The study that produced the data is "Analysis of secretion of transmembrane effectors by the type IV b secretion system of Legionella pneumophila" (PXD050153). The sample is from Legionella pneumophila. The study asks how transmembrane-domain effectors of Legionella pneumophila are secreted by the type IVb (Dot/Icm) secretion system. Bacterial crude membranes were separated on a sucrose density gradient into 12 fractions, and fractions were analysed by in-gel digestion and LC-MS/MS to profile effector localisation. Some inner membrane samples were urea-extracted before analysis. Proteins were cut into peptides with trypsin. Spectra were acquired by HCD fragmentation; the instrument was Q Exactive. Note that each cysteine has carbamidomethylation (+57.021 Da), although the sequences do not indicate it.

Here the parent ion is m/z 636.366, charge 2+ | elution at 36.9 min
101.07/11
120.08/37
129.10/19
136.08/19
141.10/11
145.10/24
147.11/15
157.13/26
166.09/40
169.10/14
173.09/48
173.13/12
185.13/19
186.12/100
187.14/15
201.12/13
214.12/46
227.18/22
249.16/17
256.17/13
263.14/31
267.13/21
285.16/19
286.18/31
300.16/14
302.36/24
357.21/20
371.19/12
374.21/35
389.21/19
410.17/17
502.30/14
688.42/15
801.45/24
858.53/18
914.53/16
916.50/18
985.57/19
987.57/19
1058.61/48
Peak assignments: 147.11 = y1, 688.42 = y6, 858.53 = y8, 987.57 = y9, 1058.61 = y10, 214.12 = b2, 285.16 = b3, 129.10 = y1-18, 186.12 = a2, 286.18 = internal VSV, 300.16 = internal VAE, 357.21 = internal AVSV, 371.19 = internal VAEA
Putative peptide: NVAEAVSVLELK (90%)
Modified residues: none
Residues the ladder does not order: N1-V2, A5-V6, S7-L11